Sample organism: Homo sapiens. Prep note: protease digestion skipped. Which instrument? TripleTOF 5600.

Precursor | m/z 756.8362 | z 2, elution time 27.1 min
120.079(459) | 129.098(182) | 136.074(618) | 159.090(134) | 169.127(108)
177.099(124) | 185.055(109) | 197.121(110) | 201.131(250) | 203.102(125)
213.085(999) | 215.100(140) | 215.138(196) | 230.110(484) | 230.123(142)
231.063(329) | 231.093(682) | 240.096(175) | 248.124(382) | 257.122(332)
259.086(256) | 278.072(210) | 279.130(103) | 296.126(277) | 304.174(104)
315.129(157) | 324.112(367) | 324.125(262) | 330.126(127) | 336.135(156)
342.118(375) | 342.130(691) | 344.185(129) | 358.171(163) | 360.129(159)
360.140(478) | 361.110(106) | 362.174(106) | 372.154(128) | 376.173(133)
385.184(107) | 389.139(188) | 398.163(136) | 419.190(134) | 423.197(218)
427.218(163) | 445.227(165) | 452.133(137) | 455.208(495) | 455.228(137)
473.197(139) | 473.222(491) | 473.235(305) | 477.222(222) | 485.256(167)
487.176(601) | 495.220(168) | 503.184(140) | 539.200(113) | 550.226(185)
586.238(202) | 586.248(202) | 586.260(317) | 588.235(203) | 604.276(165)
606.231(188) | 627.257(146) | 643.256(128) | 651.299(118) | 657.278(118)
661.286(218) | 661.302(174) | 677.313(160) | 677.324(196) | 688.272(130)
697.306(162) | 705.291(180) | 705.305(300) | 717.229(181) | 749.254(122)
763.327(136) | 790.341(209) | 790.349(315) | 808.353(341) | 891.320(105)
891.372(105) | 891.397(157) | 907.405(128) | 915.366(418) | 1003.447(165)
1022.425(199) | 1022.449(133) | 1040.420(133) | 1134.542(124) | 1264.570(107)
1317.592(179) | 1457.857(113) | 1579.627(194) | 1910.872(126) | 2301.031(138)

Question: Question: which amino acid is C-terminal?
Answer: T, threonine.

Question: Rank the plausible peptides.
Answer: ETELMGFVDDQQT - 99%

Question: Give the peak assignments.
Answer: {"b2-H2O": 213.085, "b3-H2O": 342.130, "b2": 231.093, "internal DDQQ": 487.176, "b4-H2O": 455.208, "b4": 473.222, "y2-H2O": 230.110, "b3": 360.140, "imm F": 120.079, "y2": 248.124, "b7": 808.353, "b5-H2O": 586.260, "y6": 705.305, "b6": 661.286, "b7-H2O": 790.341, "y5-H2O": 588.235, "y9-H2O": 1022.425, "y5": 606.231, "a4": 445.227, "y3-H2O": 358.171, "internal MGF": 336.135, "y4-H2O": 473.197, "internal GFVD": 419.190, "y9": 1040.420, "b9": 1022.449, "y6-NH3": 688.272, "internal TEL": 344.185, "internal DQQ": 372.154, "b8": 907.405, "internal VDD": 330.126, "a2": 203.102, "y11-H2O": 1264.570, "internal FVD": 362.174, "y8-H2O": 891.372}

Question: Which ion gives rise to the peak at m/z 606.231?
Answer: m/z 606.231 is identified as y5, representing the last 5 residues (DDQQT), charge 1+.

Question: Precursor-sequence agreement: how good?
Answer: Since the calculated m/z is 756.8298, the error works out to +8.5 ppm.

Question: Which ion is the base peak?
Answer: mz=213.085; ion=b2-H2O; description=the first 2 residues (ET), charge 1+ after loss of water